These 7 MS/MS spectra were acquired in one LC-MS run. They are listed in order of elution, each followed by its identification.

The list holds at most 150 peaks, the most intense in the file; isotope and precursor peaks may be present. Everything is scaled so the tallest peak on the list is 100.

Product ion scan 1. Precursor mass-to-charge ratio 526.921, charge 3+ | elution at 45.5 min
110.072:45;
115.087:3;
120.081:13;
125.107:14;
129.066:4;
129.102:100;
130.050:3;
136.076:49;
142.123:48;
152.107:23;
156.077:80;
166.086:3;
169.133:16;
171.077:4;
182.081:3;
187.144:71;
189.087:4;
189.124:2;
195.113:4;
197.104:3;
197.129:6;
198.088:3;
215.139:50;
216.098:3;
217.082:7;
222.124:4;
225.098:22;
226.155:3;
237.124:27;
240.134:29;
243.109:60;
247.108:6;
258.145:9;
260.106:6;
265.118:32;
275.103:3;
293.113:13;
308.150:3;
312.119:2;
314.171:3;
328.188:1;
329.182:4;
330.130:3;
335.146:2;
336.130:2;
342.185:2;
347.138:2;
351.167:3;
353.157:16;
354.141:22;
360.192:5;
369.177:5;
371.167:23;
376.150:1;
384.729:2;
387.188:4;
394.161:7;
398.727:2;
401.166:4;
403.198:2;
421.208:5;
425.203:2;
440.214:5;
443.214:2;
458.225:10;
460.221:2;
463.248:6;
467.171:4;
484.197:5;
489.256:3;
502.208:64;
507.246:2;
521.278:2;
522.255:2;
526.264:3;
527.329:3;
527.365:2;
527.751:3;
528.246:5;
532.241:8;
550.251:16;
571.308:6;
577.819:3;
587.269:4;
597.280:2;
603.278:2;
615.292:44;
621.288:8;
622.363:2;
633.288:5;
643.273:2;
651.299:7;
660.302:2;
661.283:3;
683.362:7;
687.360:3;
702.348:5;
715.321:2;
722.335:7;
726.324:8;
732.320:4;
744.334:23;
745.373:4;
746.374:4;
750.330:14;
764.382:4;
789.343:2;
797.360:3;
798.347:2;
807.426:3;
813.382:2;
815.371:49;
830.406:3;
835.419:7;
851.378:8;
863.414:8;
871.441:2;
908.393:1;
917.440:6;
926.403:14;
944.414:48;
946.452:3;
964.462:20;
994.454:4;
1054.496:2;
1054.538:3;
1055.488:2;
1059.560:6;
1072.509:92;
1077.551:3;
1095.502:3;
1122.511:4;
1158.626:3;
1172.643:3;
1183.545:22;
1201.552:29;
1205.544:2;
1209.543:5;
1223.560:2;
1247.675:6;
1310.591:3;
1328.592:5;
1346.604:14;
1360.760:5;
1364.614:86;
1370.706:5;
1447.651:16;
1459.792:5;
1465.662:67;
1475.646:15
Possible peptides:
1. LTYEKEAELMQSH | 0.99
Calculated monoisotopic mass: 1577.7396 Da
Stretches of unproven order: none
Annotation: y1 156.077 | y2 243.109 | y3 371.167 | y4 502.208 | y5 615.292 | y5++ 308.150 | y6 744.334 | y7 815.371 | y8 944.414 | y9 1072.509 | y10 1201.552 | y11 1364.614 | y12 1465.662 | b2 215.139 | b4 507.246 | b6 764.382 | b7 835.419 | b8 964.462 | b9 1077.551 | y2-H2O 225.098 | y3-H2O 353.157 | y3-NH3 354.141 | y4-H2O 484.197 | y5-H2O 597.280 | y6-H2O 726.324 | y7-H2O 797.360 | y7-NH3 798.347 | y8-H2O 926.403 | y9-H2O 1054.496 | y10-H2O 1183.545 | y11-H2O 1346.604 | y12-H2O 1447.651 | b2-H2O 197.129 | b3-H2O 360.192 | b8-H2O 946.452 | a2 187.144 | a7 807.426 | internal QS-H2O 198.088 | internal QS 216.098 | internal TY-CO 237.124 | internal EK-H2O 240.134 | internal TY-H2O 247.108 | internal EK 258.145 | internal MQ 260.106 | internal TY 265.118 | internal YE-H2O 275.103 | internal YE 293.113 | internal EAE-H2O 312.119 | internal AEL 314.171 | internal KEA 329.182 | internal EAE 330.130 | internal MQS 347.138 | internal EKE-H2O 369.177 | internal TYE-H2O 376.150 | internal EKE 387.188 | internal TYE 394.161 | internal YEK-H2O 403.198 | internal YEK 421.208 | internal EAEL 443.214 | internal EKEA 458.225 | internal LMQS 460.221 | internal TYEK 522.255 | internal YEKE 550.251 | immonium H 110.072 | immonium Y 136.076

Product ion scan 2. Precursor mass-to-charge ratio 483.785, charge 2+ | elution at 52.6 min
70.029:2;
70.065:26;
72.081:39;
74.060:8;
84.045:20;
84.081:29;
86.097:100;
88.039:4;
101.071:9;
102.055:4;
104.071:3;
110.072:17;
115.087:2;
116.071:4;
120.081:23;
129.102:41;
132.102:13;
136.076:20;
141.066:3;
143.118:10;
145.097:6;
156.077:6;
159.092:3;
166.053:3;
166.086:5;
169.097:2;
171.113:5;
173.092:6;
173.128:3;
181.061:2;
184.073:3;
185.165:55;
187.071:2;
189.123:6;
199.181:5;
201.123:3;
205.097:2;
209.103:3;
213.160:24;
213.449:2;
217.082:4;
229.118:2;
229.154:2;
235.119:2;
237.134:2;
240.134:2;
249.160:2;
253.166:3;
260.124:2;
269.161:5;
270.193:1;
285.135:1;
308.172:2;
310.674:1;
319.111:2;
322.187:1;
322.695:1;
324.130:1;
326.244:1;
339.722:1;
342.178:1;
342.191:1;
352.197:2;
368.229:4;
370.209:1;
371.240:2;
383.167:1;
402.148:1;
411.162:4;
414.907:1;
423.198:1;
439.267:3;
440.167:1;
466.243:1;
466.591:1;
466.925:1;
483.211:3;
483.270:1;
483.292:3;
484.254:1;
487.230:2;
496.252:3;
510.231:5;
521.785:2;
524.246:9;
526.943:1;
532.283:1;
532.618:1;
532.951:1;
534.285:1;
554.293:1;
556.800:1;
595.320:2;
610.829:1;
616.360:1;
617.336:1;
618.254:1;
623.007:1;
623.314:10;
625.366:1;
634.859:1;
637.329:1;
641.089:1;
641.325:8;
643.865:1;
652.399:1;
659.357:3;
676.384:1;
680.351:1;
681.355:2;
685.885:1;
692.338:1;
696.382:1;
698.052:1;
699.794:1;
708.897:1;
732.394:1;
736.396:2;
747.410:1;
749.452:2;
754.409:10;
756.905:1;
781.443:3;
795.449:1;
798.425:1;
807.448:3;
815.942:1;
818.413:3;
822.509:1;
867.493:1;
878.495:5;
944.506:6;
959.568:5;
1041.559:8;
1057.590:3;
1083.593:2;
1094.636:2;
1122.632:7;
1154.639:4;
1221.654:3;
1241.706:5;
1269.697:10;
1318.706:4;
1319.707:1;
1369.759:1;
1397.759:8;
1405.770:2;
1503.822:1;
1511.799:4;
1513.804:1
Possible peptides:
1. VIISDAHVL | 0.90
2. VLLSDIHLG | 0.10
Calculated monoisotopic mass: 965.5546 Da
Stretches of unproven order: none
Annotation, taking the likeliest candidate: y1 132.102 | y3 368.229 | y4 439.267 | y5 554.293 | y6 641.325 | y7 754.409 | y8 867.493 | b2 213.160 | b3 326.244 | b7 736.396 | y6-H2O 623.314 | a2 185.165 | internal AHV 308.172 | internal DAH 324.130 | internal SDAH 411.162 | internal DAHV 423.198 | immonium V 72.081 | immonium L/I 86.097 | immonium D 88.039 | immonium H 110.072
Probable second peptide in the scan: ADEKKFWGKYLYEIARRHP [z=5] - y1 116.071 | b2 187.071 | y6 749.452 | y7 878.495 | y8 1041.559 | y9 1154.639

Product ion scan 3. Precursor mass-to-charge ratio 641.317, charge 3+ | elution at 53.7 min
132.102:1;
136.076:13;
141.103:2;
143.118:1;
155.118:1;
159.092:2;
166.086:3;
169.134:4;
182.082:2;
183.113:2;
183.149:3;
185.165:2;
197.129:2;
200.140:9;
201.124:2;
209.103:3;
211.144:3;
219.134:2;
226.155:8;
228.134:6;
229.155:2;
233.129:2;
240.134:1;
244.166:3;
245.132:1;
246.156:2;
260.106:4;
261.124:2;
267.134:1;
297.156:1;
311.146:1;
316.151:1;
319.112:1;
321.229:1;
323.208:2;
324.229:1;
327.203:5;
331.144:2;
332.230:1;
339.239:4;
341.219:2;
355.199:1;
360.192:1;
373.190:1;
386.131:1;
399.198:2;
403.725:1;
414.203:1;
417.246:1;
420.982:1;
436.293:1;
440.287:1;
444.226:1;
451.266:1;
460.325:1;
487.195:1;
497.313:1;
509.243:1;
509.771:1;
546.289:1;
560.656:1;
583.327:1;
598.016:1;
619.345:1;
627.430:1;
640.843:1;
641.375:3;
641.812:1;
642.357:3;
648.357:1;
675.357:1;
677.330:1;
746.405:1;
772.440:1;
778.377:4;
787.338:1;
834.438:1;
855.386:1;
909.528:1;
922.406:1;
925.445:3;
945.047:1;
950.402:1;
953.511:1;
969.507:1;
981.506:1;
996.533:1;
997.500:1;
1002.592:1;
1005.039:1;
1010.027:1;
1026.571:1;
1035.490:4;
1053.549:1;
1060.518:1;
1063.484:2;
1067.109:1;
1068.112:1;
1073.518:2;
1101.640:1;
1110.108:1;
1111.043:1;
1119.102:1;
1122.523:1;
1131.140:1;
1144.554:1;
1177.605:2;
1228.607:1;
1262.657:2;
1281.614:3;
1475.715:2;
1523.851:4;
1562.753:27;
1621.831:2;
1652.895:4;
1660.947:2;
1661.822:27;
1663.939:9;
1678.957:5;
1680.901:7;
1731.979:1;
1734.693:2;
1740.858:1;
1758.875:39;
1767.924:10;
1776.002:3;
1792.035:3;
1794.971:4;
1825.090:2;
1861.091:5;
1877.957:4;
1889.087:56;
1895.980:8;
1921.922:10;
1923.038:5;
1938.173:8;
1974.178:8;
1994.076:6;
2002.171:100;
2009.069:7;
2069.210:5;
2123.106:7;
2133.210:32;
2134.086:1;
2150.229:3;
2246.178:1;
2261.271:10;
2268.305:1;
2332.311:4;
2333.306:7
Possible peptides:
1. YPVSARHWFTMERLE | 0.99
Calculated monoisotopic mass: 1920.9305 Da
Stretches of unproven order: A5-W8, R13-E15
Annotation: y3 417.246 | y4 546.289 | y5 677.330 | y6 778.377 | y7 925.445 | y11 1475.715 | y12 1562.753 | y14 1758.875 | b2 261.124 | b3 360.192 | b8 997.500 | y14-H2O 1740.858 | a2 233.129 | a8 969.507 | internal PVSA 355.199 | internal PVSARH 648.357 | immonium Y 136.076 | immonium W 159.092
Probable second peptide in the scan: LPKPPKPVSKMRMATPLLM[+15.9949]QALP [z=4] - b2 211.144 | y2 229.155 | b3 339.239 | b4 436.293 | b19 2133.210 | b20 2261.271 | b21 2332.311

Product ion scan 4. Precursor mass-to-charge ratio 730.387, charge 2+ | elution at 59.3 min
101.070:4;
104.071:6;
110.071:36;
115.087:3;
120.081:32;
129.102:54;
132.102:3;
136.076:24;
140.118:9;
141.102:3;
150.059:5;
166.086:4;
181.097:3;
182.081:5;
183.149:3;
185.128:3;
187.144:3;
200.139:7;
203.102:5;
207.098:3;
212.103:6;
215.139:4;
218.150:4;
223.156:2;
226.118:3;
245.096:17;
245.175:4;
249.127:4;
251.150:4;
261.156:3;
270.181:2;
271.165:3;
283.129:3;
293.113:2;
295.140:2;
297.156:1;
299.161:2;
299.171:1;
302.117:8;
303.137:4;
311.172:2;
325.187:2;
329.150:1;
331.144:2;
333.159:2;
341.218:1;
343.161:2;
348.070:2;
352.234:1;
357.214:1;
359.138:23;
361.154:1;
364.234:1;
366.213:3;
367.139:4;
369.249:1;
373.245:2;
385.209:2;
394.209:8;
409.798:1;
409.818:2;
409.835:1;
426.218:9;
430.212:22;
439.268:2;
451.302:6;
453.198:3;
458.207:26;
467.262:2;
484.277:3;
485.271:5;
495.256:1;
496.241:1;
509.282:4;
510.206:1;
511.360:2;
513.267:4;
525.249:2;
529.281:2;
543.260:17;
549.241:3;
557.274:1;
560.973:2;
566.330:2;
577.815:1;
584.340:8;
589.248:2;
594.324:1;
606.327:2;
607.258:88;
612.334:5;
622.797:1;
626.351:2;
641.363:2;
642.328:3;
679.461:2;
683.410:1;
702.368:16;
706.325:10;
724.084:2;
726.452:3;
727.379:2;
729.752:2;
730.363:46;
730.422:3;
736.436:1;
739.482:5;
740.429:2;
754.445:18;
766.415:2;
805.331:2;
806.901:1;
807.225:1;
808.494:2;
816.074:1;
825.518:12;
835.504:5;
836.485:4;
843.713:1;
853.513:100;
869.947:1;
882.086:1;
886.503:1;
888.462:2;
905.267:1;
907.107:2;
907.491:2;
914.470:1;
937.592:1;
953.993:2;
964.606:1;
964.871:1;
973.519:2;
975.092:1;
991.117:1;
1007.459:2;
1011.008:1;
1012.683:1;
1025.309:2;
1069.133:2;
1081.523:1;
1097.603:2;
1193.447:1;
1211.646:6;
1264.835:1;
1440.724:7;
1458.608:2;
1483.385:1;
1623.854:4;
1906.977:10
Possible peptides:
1. KIQDVGLVPM[+15.9949]GGVM | 0.99
Calculated monoisotopic mass: 1458.7575 Da
Stretches of unproven order: K1-D4
Annotation: y1 150.059 | y2 249.127 | y5 510.206 | y6 607.258 | y7 706.325 | b4 485.271 | b5 584.340 | b6 641.363 | b7 754.445 | b8 853.513 | b10 1097.603 | b11++ 577.815 | b12 1211.646 | b12++ 606.327 | y6-CH4SO 543.260 | y7-CH4SO 642.328 | b3-H2O 352.234 | b4-H2O 467.262 | b5-H2O 566.330 | b7-H2O 736.436 | b8-H2O 835.504 | b8-NH3 836.485 | a7 726.452 | a8 825.518 | internal VGL 270.181 | internal PM[+15.9949]G 302.117 | internal QDV 343.161 | internal PM[+15.9949]GG 359.138 | internal M[+15.9949]GGV 361.154 | internal VGLV 369.249 | internal DVGL 385.209 | internal PM[+15.9949]GGV 458.207 | immonium Q 101.070

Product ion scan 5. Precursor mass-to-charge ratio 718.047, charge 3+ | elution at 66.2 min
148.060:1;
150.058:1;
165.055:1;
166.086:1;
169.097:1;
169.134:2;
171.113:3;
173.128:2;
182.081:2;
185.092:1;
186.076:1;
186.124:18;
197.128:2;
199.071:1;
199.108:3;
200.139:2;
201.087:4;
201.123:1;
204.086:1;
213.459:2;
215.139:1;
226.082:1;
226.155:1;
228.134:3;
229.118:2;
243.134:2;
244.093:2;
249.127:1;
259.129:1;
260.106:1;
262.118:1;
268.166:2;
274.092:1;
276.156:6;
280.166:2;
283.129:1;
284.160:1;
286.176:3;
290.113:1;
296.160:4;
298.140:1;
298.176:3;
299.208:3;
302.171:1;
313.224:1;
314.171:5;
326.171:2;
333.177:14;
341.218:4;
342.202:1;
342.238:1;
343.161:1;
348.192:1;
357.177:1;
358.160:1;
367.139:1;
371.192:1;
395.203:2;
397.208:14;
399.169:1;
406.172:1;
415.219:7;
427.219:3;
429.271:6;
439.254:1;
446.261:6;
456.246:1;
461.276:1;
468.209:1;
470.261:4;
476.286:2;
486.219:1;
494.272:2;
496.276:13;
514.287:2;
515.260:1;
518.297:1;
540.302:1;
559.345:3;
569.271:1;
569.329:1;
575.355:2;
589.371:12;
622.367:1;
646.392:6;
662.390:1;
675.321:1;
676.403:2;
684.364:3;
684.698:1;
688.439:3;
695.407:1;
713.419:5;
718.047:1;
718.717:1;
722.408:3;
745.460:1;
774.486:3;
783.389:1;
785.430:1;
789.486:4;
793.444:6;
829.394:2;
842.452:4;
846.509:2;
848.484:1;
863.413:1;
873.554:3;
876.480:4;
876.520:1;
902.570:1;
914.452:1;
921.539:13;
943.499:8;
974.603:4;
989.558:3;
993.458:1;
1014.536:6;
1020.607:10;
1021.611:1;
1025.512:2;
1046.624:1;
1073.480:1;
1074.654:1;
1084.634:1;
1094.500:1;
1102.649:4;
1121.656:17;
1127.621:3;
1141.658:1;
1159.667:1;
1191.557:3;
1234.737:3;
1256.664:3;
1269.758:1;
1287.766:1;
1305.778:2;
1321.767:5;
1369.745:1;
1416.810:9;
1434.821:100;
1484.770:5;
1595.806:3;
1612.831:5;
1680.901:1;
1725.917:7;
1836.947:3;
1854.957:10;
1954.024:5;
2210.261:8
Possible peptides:
1. TPVEIQDLELATGYKVYGR | 0.99
Calculated monoisotopic mass: 2151.1212 Da
Stretches of unproven order: Y17-R19
Annotation: y3 395.203 | y4 494.272 | y5 622.367 | y6 785.430 | y7 842.452 | y8 943.499 | y9 1014.536 | y10 1127.621 | y11 1256.664 | y12 1369.745 | y13 1484.770 | y14 1612.831 | y15 1725.917 | y16 1854.957 | y17 1954.024 | y18+++ 684.364 | b2 199.108 | b3 298.176 | b4 427.219 | b5 540.302 | b7 783.389 | b9 1025.512 | y14-NH3 1595.806 | y16-H2O 1836.947 | b3-H2O 280.166 | a2 171.113 | precursor+++ 718.047 | y18+++ isotope 684.698

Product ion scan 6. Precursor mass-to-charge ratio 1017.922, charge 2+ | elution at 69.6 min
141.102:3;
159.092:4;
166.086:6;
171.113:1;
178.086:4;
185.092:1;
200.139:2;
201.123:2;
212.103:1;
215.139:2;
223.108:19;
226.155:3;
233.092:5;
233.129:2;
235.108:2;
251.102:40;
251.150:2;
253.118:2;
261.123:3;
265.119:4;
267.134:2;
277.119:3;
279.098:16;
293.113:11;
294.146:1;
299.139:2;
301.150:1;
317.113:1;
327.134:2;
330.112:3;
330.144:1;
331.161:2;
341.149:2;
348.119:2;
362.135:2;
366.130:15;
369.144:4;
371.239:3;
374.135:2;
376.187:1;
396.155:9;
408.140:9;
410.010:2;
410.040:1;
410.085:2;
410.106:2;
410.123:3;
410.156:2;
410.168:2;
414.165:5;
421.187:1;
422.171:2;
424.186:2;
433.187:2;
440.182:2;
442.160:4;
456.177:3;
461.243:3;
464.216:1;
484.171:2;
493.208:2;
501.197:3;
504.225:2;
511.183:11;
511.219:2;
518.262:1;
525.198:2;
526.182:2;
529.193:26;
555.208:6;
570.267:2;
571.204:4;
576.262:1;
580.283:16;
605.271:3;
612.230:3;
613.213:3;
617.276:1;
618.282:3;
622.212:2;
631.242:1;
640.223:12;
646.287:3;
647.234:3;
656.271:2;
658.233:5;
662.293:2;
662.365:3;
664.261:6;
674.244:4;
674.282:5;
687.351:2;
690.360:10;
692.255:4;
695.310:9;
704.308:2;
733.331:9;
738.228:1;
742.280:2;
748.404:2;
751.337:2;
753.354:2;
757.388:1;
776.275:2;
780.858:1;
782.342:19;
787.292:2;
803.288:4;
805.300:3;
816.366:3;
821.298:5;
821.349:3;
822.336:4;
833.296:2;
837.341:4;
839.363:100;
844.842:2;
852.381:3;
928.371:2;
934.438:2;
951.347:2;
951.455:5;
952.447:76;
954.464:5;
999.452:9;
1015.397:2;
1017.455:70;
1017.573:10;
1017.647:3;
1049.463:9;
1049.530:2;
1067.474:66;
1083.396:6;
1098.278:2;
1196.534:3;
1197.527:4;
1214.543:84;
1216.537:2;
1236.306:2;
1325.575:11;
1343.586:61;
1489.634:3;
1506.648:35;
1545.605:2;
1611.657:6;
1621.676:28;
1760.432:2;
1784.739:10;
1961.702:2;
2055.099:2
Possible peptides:
1. YSYDYEFDLGSDRNGSF | 0.99
Calculated monoisotopic mass: 2033.8279 Da
Stretches of unproven order: Y1-S2, N14-G15
Annotation: y1 166.086 | y2 253.118 | y4 424.186 | y5 580.283 | y6 695.310 | y7 782.342 | y8 839.363 | y9 952.447 | y10 1067.474 | y11 1214.543 | y12 1343.586 | y13 1506.648 | y14 1621.676 | y15 1784.739 | b2 251.102 | b3 414.165 | b4 529.193 | b5 692.255 | b6 821.298 | b8 1083.396 | b13 1611.657 | y2-H2O 235.108 | y8-H2O 821.349 | y8-NH3 822.336 | y9-H2O 934.438 | y10-H2O 1049.463 | y11-H2O 1196.534 | y12-H2O 1325.575 | y13-NH3 1489.634 | b2-H2O 233.092 | b3-H2O 396.155 | b4-H2O 511.183 | b5-H2O 674.244 | b6-H2O 803.288 | a2 223.108 | a4 501.197 | a5 664.261 | internal LG 171.113 | internal YE-CO 265.119 | internal EF 277.119 | internal YD 279.098 | internal YE 293.113 | internal SYD-H2O 348.119 | internal SYD 366.130 | internal FDL 376.187 | internal DYE 408.140 | internal YEF-H2O 422.171 | internal YEF 440.182 | internal YDY 442.160 | internal DYEF 555.208 | internal YDYE 571.204

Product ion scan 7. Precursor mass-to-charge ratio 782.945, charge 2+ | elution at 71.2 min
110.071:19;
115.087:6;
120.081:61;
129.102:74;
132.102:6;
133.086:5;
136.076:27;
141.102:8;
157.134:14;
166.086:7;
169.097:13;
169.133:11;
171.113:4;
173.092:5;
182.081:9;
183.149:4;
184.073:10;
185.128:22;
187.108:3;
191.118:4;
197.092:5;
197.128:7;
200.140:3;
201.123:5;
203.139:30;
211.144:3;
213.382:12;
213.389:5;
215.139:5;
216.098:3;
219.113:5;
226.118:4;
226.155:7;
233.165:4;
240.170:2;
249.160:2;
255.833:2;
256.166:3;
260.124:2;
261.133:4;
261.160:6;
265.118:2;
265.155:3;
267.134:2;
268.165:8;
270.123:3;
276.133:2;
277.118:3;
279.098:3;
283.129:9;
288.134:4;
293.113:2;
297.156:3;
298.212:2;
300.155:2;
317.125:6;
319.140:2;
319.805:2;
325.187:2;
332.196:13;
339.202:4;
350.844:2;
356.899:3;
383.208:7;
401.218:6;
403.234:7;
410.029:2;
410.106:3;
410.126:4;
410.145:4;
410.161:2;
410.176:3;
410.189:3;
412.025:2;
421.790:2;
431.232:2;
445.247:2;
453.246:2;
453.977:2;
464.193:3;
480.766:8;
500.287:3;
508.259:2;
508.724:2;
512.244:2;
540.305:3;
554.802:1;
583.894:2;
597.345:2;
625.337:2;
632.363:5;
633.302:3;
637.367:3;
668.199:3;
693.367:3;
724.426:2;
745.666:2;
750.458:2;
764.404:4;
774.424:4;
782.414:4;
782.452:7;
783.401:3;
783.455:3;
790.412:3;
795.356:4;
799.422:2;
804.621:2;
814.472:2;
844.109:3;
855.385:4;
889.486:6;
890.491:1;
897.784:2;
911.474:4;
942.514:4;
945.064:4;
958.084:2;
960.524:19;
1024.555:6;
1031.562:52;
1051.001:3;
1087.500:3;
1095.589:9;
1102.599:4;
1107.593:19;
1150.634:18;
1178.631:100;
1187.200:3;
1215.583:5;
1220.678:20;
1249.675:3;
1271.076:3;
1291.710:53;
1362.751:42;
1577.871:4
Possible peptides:
1. APVAGQLHSVAFLALA | 0.99
Calculated monoisotopic mass: 1563.8773 Da
Stretches of unproven order: A1-P2, G5-L7, L15-A16
Annotation: y2 203.139 | b2 169.097 | b3 268.165 | b4 339.202 | b7 637.367 | b8 774.424 | b9++ 431.232 | b10 960.524 | b10++ 480.766 | b11 1031.562 | b12 1178.631 | b13 1291.710 | b14 1362.751 | y2-H2O 185.128 | y3-H2O 256.166 | b10-H2O 942.514 | a2 141.102 | a3 240.170 | a12 1150.634 | internal PV-CO 169.133 | internal VA 171.113 | internal SV 187.108 | internal AF-CO 191.118 | internal PV 197.128 | internal AF 219.113 | internal FL-CO 233.165 | internal FL 261.160 | internal LAL 298.212 | internal PVAG 325.187 | internal AFL 332.196 | internal AFLA 403.234 | internal PVAGQ 453.246 | immonium H 110.071 | immonium F 120.081

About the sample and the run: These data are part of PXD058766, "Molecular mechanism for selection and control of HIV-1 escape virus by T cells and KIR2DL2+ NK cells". The study covers Homo sapiens and Human immunodeficiency virus 1. No enzymatic digestion preceded the measurement of these peptides. Acquisition instrument: Q Exactive HF.